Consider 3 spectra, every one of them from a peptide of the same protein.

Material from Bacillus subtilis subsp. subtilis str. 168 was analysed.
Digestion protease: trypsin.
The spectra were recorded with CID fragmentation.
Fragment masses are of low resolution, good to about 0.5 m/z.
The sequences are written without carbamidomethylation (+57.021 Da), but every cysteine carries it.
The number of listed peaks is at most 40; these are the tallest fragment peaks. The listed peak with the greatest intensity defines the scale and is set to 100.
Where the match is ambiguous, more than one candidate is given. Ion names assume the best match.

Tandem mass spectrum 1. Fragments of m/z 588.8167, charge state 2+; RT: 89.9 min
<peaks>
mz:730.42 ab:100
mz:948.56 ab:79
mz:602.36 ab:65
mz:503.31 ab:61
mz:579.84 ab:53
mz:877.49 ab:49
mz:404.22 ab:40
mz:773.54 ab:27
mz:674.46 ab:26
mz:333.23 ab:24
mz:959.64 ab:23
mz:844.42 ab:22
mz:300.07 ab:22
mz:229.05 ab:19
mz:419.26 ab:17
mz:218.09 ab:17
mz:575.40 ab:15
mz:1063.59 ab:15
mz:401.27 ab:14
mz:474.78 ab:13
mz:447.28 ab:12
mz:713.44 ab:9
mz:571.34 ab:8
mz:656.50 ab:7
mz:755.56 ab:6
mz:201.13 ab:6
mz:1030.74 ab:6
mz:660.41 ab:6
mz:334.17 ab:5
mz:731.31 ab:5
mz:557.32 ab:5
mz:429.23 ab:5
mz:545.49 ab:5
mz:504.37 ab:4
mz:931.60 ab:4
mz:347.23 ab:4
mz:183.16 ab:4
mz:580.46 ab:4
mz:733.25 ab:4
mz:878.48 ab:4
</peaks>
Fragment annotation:
730.42: y7
948.56: y9
602.36: y6
503.31: y5
579.84: precursor-18(2+)
877.49: y8
404.22: y4
773.54: b7
674.46: b6
333.23: y3
959.64: b9
844.42: b8
300.07: b3
229.05: b2
419.26: a4
218.09: y2
575.40: b5
1063.59: y10
474.78: y9(2+)
447.28: b4
713.44: y7-17
656.50: b6-18
755.56: b7-18
1030.74: b10
731.31: y7+i
557.32: b5-18
429.23: b4-18
504.37: y5+i
878.48: y8+i
Putative peptide: LDAFQVVADAK
Match confidence: 99%

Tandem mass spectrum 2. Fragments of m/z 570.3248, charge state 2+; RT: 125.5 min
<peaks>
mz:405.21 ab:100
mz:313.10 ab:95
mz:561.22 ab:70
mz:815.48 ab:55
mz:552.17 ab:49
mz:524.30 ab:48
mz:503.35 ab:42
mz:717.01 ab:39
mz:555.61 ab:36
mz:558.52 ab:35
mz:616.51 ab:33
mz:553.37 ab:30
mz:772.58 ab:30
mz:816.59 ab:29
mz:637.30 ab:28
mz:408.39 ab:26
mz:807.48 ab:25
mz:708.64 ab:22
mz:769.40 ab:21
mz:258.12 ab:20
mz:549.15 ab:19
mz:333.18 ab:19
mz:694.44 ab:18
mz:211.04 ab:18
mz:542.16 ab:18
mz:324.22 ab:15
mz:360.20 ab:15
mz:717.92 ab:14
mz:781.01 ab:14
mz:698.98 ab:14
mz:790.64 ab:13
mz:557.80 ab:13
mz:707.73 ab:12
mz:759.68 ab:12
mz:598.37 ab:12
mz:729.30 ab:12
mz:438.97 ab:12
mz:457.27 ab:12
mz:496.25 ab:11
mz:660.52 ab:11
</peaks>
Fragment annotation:
561.22: precursor-18(2+)
524.30: b5
503.35: y5
616.51: y6
637.30: b6
807.48: b8
333.18: y3
694.44: b7
598.37: y6-18
496.25: a5
Putative peptide: (-17.03)-QADLIIGIGTR
Match confidence: 99%

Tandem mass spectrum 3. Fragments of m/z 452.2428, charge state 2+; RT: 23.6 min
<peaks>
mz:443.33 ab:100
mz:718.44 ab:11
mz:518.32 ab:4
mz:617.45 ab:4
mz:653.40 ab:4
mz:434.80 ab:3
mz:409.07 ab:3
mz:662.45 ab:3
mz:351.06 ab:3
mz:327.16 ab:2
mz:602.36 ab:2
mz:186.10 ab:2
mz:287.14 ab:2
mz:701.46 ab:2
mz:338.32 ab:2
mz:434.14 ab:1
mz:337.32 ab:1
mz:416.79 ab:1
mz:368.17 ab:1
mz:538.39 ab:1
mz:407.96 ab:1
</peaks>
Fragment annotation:
443.33: precursor-18(2+)
718.44: y6
518.32: y4
617.45: y5
186.10: b2
287.14: b3
Putative peptide: ANTVEELK
Match confidence: 99%

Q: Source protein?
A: 3D-(3,5/4)-trihydroxycyclohexane-1,2-dione hydrolase (iolD, P42415).

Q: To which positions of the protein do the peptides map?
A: QADLIIGIGTR (296-306), LDAFQVVADAK (338-348), ANTVEELK (568-575).

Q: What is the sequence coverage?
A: That is 30 of 637 residues, so 5%.